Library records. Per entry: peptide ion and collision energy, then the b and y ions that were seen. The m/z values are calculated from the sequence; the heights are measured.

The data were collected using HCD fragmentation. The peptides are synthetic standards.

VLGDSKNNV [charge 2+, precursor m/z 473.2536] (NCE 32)
118.086[3] "y_1"
213.160[42] "b_2"
232.129[2] "y_2"
270.181[3] "b_3"
346.172[6] "y_3"
385.208[1] "b_4"
423.719[3] "y_8²⁺"
474.267[10] "y_4"
561.299[34] "y_5"
676.326[11] "y_6"
714.378[2] "b_7"
733.348[100] "y_7"
828.421[5] "b_8"
846.432[26] "y_8"

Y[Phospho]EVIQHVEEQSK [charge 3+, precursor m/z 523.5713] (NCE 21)
373.080[45] "b_2"
428.712[9] "y_7²⁺"
472.148[14] "b_3"
491.246[2] "y_4"
492.741[22] "y_8²⁺"
549.283[90] "y_9²⁺"
585.232[2] "b_4"
598.817[100] "y_10²⁺"
620.289[2] "y_5"
663.338[15] "y_11²⁺"
719.357[2] "y_6"
856.416[3] "y_7"

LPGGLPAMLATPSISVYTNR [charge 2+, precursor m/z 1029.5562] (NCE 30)
175.119[10] "y_1"
211.144[22] "b_2"
325.187[89] "b_4"
390.210[4] "y_3"
438.271[48] "b_5"
553.273[10] "y_4"
606.361[4] "b_7"
737.401[16] "b_8"
739.373[14] "y_6"
810.924[4] "y_15²⁺"
850.486[4] "b_9"
852.457[4] "y_7"
921.523[4] "b_10"
973.014[10] "y_19²⁺"
1036.542[100] "y_9"
1137.590[42] "y_10"
1208.627[53] "y_11"
1321.711[34] "y_12"
1452.752[13] "y_13"
1523.789[10] "y_14"
1620.841[74] "y_15"

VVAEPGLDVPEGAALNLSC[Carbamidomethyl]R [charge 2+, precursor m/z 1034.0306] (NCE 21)
199.144[3] "b_2"
270.181[3] "b_3"
399.224[9] "b_4"
422.182[4] "y_3"
535.266[1] "y_4"
649.309[4] "y_5"
666.382[5] "b_7"
762.393[2] "y_6"
781.409[6] "b_8"
833.430[4] "y_7"
834.922[100] "y_16²⁺"
880.477[24] "b_9"
899.444[13] "y_17²⁺"
934.962[11] "y_18²⁺"
961.488[3] "y_9"
1187.584[45] "y_11"
1234.631[2] "b_13"
1286.652[6] "y_12"
1401.679[8] "y_13"
1418.753[2] "b_15"
1571.785[1] "y_15"
1645.880[1] "b_17"
1668.837[18] "y_16"

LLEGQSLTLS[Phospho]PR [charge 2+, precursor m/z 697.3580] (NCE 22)
227.175[97] "b_2"
272.172[78] "y_2"
356.218[35] "b_3"
413.239[13] "b_4"
439.170[78] "y_3"
541.298[36] "b_5"
552.254[28] "y_4"
584.274[97] "y_10²⁺"
628.330[19] "b_6"
640.816[41] "y_11²⁺"
653.302[93] "y_5"
741.414[22] "b_7"
766.386[44] "y_6"
842.462[14] "b_8"
853.418[97] "y_7"
955.546[27] "b_9"
981.477[16] "y_8"
1038.498[100] "y_9"
1167.541[83] "y_10"

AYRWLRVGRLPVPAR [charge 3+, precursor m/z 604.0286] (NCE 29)
175.119[100] "y_1"
246.156[17] "y_2"
391.209[17] "b_3"
539.330[42] "y_5"
579.836[17] "b_9²⁺"
652.414[25] "y_6"
710.438[17] "y_12²⁺"
818.483[33] "b_14²⁺"

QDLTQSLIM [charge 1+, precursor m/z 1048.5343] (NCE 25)
244.093[11] "b_2"
263.142[6] "y_2"
357.177[30] "b_3"
458.225[48] "b_4"
586.283[39] "b_5"
591.317[15] "y_5"
673.315[53] "b_6"
692.365[6] "y_6"
786.399[100] "b_7"
899.483[77] "b_8"